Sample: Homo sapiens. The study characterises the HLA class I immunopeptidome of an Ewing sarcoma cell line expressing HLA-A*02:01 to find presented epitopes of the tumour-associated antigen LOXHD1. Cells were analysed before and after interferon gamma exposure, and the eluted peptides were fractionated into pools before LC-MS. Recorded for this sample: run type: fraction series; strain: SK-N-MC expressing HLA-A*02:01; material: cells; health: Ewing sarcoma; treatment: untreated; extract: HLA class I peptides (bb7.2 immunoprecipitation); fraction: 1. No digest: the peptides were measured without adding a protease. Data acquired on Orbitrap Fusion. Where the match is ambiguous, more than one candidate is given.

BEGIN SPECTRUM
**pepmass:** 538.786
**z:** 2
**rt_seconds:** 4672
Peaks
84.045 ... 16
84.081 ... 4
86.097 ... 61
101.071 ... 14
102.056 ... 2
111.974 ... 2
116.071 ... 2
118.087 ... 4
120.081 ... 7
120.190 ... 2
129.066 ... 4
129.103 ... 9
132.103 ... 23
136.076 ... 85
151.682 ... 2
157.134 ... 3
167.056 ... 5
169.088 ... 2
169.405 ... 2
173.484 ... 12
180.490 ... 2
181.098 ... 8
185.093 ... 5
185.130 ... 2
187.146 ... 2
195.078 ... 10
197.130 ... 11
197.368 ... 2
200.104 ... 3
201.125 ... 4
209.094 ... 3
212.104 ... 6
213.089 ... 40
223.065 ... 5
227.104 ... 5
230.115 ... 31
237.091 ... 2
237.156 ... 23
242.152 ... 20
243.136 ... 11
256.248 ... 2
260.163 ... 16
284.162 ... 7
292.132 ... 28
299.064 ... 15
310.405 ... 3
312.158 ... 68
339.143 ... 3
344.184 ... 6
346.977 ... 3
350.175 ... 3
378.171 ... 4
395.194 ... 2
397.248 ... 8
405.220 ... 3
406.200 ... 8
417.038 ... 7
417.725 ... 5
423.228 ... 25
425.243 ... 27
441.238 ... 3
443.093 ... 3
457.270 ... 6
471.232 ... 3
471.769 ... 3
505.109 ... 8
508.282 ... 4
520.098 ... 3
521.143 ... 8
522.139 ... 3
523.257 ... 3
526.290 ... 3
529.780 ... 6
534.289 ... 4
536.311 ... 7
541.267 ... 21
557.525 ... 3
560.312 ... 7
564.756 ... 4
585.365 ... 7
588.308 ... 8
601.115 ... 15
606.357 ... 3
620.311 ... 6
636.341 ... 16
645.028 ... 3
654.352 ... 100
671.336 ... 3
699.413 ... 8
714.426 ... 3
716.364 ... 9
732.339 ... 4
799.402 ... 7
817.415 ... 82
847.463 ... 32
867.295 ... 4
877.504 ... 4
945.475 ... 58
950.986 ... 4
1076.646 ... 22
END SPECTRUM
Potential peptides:
1. TQPDVIYQI - 99%
Mods: none; Elemental formula: C49H77N11O16; Calculated mass: 1075.5550 Da; Bonds covered: 5 of 8; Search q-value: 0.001; Taxon: Homo sapiens; Observed mass: 1075.557 Da
Peak annotations: Imm-Q-NH3 84.05; Imm-L/I 86.10; Imm-Q 101.07; y1 132.10; Imm-Y 136.08; b2-H2O 212.10; b2-NH3 213.09; b2 230.12; y2-H2O 242.15; y2-NH3 243.14; y2 260.16; internal YQ 292.13; internal PDV 312.16; y3-H2O 405.22; y3-NH3 406.20; y3 423.23; internal PDVI 425.24; b5-H2O 523.26; precursor-H2O^2+ 529.78; y4 536.31; b5 541.27; internal PDVIY 588.31; b6-H2O 636.34; b6 654.35; internal PDVIYQ 716.36; b7-H2O 799.40; b7 817.42; y7 847.46; b8 945.48